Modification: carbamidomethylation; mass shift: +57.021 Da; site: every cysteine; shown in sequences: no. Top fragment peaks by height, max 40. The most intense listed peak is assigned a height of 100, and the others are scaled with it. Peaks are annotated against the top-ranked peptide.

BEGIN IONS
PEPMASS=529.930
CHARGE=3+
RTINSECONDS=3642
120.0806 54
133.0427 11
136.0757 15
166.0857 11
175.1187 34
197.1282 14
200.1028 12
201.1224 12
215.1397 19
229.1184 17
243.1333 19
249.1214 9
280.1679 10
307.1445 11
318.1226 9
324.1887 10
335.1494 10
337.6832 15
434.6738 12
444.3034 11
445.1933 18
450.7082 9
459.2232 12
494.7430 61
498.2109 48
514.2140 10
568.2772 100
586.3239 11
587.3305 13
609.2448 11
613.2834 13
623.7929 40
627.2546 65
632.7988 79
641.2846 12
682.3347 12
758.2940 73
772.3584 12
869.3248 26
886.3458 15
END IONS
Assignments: 175.1187 [y_1] | 444.3034 [y_3] | 280.1679 [y_4^2+] | 337.6832 [y_5^2+] | 459.2232 [y_7^2+] | 494.7430 [y_8^2+] | 568.2772 [y_9^2+] | 632.7988 [y_10^2+] | 682.3347 [y_11^2+] | 324.1887 [b_3] | 772.3584 [y_6-NH3] | 450.7082 [y_7-NH3^2+] | 623.7929 [y_10-H2O^2+] | 197.1282 [a_2] | 200.1028 [internal AQ] | 201.1224 [internal VE-CO] | 229.1184 [internal VE] | 120.0806 [imm(F)]
Best match: [-18.0106]-ELVEFAQDDDRLR
Reliability: 60%
Measured neutral mass: 1586.768 Da

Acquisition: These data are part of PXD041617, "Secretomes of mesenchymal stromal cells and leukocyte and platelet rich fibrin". Sample species: Homo sapiens. Conditions of this sample: material: L-PRF conditioned medium; extract: conditioned medium, 3 kDa ultrafiltration. The digest was prepared with trypsin. Instrument and fragmentation method: LTQ Orbitrap Elite, HCD.